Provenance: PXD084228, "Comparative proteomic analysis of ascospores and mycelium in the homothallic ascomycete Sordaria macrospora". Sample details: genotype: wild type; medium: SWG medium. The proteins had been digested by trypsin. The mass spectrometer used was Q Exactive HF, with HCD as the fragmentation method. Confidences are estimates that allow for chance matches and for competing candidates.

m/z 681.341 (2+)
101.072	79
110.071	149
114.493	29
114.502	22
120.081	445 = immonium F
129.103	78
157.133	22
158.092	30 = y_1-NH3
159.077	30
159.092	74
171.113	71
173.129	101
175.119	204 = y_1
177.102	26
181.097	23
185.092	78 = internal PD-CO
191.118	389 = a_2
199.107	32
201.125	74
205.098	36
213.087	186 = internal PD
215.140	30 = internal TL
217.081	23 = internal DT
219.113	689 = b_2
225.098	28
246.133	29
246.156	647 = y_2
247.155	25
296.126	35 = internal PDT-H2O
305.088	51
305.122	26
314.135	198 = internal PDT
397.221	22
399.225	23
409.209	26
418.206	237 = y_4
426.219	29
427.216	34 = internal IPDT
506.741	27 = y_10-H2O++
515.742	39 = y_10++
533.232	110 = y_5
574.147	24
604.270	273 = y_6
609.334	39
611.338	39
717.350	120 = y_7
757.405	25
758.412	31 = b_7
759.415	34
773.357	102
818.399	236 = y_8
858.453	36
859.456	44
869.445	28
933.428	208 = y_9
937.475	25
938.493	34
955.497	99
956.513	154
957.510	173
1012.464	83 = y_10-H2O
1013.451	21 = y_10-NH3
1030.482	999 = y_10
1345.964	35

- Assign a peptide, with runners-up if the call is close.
  FAIPDTLAN[Deamidated]GDAR - very high, 99%

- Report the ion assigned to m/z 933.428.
  Assignment for m/z 933.428: y_9, i.e. the last 9 residues (DTLANGDAR), charge 1+.